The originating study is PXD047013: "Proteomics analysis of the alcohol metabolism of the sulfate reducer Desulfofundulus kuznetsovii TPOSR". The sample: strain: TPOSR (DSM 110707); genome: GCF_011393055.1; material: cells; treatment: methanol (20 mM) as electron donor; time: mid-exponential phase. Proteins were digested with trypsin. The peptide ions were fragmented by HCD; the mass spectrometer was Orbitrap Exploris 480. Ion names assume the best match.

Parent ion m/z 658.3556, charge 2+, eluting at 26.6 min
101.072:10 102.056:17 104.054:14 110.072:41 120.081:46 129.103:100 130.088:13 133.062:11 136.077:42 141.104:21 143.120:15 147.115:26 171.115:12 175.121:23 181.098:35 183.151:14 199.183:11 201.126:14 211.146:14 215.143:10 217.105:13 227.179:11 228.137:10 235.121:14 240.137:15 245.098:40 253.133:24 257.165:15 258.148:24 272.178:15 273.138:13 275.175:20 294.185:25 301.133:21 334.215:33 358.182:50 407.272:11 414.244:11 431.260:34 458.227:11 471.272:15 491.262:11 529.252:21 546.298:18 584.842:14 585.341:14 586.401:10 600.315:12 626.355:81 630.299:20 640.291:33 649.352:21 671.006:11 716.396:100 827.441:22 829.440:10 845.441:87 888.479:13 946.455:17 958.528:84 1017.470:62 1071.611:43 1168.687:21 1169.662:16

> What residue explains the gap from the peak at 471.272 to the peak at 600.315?
Here the gap is 129.043, a match for glutamate (E) with its residue mass of 129.043.

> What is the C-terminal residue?
Lysine, written K.

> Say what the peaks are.
101.072 -> immonium Q; 102.056 -> immonium E; 104.054 -> immonium M; 129.103 -> y1-18; 130.088 -> y1-17; 143.120 -> int GL-28; 147.115 -> y1; 171.115 -> int GL; 181.098 -> b2-64; 183.151 -> int PI-28; 199.183 -> int IL-28; 211.146 -> int PI; 217.105 -> a2; 227.179 -> int IL; 228.137 -> int VQ; 245.098 -> b2; 257.165 -> y2-18; 258.148 -> y2-17; 275.175 -> y2; 294.185 -> b3-64; 358.182 -> b3; 407.272 -> b4-64; 414.244 -> y4-17; 431.260 -> y4; 471.272 -> b4; 529.252 -> y5-17; 546.298 -> y5; 584.842 -> y11^2; 585.341 -> y11^2 M+1; 600.315 -> b5; 626.355 -> precursor-64^2; 649.352 -> precursor-18^2; 716.396 -> y7; 827.441 -> y8-18; 845.441 -> y8; 958.528 -> y9; 1071.611 -> y10; 1168.687 -> y11

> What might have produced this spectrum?
M[Oxidation]PILEGLDGVQK [99%]

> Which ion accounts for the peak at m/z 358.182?
The m/z 358.182 peak is b3, meaning the first 3 residues (MPI), charge 1+.

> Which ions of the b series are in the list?
b2, b3, b4 and b5.

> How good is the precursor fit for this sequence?
Calculation gives m/z 658.3499, hence an error of +8.6 ppm.